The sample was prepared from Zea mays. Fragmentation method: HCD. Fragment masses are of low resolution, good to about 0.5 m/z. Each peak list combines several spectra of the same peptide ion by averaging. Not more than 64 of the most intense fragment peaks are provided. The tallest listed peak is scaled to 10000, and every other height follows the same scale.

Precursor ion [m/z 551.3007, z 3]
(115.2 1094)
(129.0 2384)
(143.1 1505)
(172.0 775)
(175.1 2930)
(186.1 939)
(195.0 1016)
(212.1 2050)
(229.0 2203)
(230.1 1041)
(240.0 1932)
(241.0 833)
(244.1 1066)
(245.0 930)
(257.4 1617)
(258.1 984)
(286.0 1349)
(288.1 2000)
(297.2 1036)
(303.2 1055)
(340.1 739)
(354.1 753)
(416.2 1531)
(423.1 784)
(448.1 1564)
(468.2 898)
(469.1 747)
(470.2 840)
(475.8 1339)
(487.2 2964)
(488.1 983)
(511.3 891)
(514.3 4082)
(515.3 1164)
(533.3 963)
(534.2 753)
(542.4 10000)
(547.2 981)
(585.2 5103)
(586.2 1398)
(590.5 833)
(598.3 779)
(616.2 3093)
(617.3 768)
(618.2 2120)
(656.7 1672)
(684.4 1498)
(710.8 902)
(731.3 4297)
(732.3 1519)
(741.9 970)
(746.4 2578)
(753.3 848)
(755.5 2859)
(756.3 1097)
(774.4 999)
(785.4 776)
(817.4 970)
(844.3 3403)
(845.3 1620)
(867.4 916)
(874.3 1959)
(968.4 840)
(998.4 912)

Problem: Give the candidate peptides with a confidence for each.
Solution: AANGRPSVNTVAPELR [99%]

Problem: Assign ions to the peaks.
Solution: 143.1: b2 | 175.1: y1 | 229.0: a3 | 240.0: b3-NH3 | 288.1: y2 | 297.2: b4-NH3 | 470.2: b5 | 475.8: b10-H2O++ | 514.3: y4 | 515.3: y4 13C | 585.2: y5 | 586.2: y5 13C | 618.2: b13++ | 684.4: y6 | 753.3: b8 | 755.5: y14++ | 785.4: y7 | 867.4: b9 | 968.4: b10 | 998.4: y9

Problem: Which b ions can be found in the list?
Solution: b2, b5, b8, b9, b10 and b13.

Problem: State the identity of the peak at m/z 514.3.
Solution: m/z 514.3 is assigned as y4, that is, the last 4 residues (PELR), charge 1+.